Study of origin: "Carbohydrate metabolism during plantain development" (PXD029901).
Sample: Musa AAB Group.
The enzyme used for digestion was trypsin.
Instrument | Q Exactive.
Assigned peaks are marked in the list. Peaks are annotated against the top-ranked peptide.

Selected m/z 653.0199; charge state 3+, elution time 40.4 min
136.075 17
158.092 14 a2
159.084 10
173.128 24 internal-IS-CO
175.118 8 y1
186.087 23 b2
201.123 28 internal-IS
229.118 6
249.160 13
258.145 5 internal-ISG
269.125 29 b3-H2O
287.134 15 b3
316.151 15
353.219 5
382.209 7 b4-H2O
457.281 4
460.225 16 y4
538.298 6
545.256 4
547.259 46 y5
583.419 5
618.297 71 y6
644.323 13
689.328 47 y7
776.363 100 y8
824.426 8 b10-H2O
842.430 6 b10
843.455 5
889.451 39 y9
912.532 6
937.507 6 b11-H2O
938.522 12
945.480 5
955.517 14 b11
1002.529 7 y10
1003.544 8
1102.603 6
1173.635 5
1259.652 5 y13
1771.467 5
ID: NATLGGAISGLLISAASNNGR
Probability correct: 0.99
Other possibilities: -
Mods: none | Calculated mass: 1956.0389 Da | Error: -0.5 ppm | Intensity explained: 78% | Backbone bonds with an ion: 12 of 20 | Order taken from the database: N1-A2, L4-I8, S9-G10, N18-G20